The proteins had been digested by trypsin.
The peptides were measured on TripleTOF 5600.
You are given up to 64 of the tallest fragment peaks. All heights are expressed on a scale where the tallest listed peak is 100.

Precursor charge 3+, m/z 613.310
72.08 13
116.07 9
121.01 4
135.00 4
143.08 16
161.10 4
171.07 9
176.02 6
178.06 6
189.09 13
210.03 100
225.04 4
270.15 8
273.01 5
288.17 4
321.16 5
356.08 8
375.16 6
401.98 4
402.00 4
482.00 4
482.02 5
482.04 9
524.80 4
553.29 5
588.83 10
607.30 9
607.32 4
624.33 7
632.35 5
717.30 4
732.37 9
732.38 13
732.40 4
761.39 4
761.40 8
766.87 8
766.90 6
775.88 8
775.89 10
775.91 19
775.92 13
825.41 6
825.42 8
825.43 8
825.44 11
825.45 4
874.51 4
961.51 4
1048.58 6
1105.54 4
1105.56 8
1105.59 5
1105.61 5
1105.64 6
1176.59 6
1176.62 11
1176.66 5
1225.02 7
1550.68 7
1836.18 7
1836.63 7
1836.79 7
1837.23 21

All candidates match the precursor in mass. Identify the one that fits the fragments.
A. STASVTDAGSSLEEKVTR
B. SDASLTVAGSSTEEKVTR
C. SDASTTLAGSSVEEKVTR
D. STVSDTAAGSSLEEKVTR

D. Match counts for b and y ions: 8 for A, 1 for B, 1 for C and 11 for D.

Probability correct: 99%
Annotated peaks: 72.08 immonium V; 189.09 b2; 270.15 b3-H2O; 553.29 y10(2+); 607.30 parent-H2O(3+); 624.33 y12(2+); 732.37 y14(2+); 761.40 y6; 766.87 y15-H2O(2+); 775.88 y15(2+); 825.42 y16(2+); 874.51 y7; 1048.58 y9; 1105.59 y10; 1176.62 y11